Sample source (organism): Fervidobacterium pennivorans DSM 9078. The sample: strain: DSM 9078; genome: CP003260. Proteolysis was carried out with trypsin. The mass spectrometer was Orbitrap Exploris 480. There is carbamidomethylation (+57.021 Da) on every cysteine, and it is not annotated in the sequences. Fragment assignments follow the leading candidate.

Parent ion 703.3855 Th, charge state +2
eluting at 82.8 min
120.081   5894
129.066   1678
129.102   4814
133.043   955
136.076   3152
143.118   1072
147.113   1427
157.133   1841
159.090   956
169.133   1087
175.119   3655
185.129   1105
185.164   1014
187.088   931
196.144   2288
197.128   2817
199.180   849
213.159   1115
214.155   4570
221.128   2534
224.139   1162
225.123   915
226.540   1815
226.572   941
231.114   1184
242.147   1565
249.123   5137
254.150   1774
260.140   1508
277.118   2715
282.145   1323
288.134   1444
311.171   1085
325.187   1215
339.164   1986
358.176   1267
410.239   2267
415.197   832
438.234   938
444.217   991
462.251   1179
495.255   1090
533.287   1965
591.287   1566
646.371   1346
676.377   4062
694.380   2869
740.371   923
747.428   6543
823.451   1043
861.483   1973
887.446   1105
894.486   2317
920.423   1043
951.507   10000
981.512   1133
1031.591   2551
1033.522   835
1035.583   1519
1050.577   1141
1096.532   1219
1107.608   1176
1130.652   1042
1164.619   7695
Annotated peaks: 175.119 y1; 462.251 y4; 533.287 y5; 646.371 y6; 894.486 y8; 951.507 y9; 1050.577 y10; 1107.608 y11; 1164.619 y12; 242.147 b2; 224.139 b2-H2O; 225.123 b2-NH3; 282.145 b3-NH3; 339.164 b4-NH3; 438.234 b5-NH3; 495.255 b6-NH3; 214.155 a2; 694.380 precursor-H2O^2+; 129.066 internal AG; 157.133 internal IA-CO; 185.129 internal IA; 221.128 internal FT-CO; 231.114 internal FT-H2O; 249.123 internal FT; 120.081 imm. F
Ranking:
* QLGGVGFTIAGMVR | 99%
PTMs: none
Molecular formula: C62H104N18O17S
Monoisotopic mass: 1404.7548 Da
Share of listed intensity explained: 50%
Backbone bonds with an ion: 9 of 13
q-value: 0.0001
Protein: Pyrophosphate--fructose 6-phosphate 1-phosphotransferase (pfp, H9UDC8)
Protein's organism: Fervidobacterium pennivorans